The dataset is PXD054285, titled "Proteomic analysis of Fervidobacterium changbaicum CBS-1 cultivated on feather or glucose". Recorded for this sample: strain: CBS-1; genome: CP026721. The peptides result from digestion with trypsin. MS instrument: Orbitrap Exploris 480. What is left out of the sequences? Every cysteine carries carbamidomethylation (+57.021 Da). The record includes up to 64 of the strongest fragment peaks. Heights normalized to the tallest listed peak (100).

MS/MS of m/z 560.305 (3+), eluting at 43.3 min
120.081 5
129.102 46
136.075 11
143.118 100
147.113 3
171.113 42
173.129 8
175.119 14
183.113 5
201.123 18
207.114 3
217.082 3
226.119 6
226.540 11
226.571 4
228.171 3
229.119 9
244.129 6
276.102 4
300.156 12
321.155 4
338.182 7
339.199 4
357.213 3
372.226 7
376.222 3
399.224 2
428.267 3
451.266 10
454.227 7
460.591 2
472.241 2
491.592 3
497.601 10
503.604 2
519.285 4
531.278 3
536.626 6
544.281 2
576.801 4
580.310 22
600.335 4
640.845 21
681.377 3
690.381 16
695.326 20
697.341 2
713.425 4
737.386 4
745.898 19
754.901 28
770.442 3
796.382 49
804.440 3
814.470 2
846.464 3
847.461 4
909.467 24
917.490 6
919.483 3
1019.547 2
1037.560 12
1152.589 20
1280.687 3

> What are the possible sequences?
AVEVKDKITDEIYR (confidence 0.99)

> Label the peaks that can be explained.
a2 143.118, y6 796.382, b2 171.113, y12(2+) 754.901, y7 909.467, y4 580.310, y10(2+) 640.845, y9 1152.589, y12-H2O(2+) 745.898, int(VE-CO) 201.123, y11(2+) 690.381, y1 175.119, y8 1037.560, b3 300.156, immonium Y 136.075, y3 451.266, int(VE) 229.119, y2 338.182, int(KDK) 372.226, int(KD) 244.129, y13(3+) 536.626, y9(2+) 576.801, y8(2+) 519.285, y2-NH3 321.155, y10 1280.687, y13(2+) 804.440, int(VK) 228.171, int(EVK) 357.213, int(TD) 217.082, b7 770.442, y11-H2O(2+) 681.377, y8-H2O 1019.547, b4 399.224, y11(3+) 460.591, y12(3+) 503.604, int(EVKD) 472.241